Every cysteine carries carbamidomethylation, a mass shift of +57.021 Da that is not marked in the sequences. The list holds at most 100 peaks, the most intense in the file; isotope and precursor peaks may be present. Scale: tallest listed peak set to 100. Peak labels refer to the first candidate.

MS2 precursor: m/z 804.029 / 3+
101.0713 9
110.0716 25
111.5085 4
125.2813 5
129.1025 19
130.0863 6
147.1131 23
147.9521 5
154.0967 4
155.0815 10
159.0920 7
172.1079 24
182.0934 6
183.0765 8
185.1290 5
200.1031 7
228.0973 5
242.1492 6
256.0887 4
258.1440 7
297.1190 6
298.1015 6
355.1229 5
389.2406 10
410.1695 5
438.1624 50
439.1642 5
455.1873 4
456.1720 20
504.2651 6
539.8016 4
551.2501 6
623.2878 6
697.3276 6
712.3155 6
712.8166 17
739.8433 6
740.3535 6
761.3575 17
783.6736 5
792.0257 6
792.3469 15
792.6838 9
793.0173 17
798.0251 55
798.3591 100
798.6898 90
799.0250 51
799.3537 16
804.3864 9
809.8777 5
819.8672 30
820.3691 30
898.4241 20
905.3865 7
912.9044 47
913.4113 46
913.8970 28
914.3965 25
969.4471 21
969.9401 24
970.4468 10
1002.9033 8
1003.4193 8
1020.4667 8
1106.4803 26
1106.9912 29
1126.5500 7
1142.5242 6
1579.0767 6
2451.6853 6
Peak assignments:
* 147.1131 = y(1) +K
* 389.2406 = y(3) +LE
* 504.2651 = y(4) +D
* 761.3575 = y(6) +QE
* 898.4241 = y(7) +H
* 739.8433 = y(12)++
* 819.8672 = y(13)++ +C
* 912.9044 = y(14)++ +W
* 969.4471 = y(15)++ +I
* 200.1031 = b(2) +QA
* 129.1025 = y(1)-H2O
* 130.0863 = y(1)-NH3
* 258.1440 = y(2)-H2O
* 182.0934 = b(2)-H2O
* 183.0765 = b(2)-NH3
* 297.1190 = b(3)-H2O
* 298.1015 = b(3)-NH3
* 355.1229 = b(4)-NH3
* 455.1873 = b(5)-H2O
* 456.1720 = b(5)-NH3
* 1002.9033 = b(17)-NH3++
* 101.0713 = a(1)
* 172.1079 = a(2)
* 798.0251 = precursor-H2O+++
* 798.3591 = precursor-NH3+++
* 110.0716 = Imm-H
* 159.0920 = Imm-W
* 798.6898 = precursor-NH3+++ M+1
* 799.0250 = precursor-NH3+++ M+2
* 799.3537 = precursor-NH3+++ M+3
* 820.3691 = y(13)++ M+1
* 913.4113 = y(14)++ M+1
* 969.9401 = y(15)++ M+1
* 970.4468 = y(15)++ M+2
Top hit: QADGTIWCSHENLHQEDLEK
Match probability: 0.99
Alternative assignments: none close
Chemical formula: C101H152N30O37S
Share of listed intensity explained: 67%
Backbone bonds with an ion: 10 of 19
Protein: Carotenoid-cleaving dioxygenase, mitochondrial (BCO2, Q9BYV7)
Protein's organism: Homo sapiens
Observed mass: 2409.065 Da

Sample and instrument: Material from Homo sapiens was analysed. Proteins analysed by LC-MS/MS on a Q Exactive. Sample details: method: Q Exactive, LC-MS/MS. Proteolytic enzyme: trypsin. Fragmented by HCD.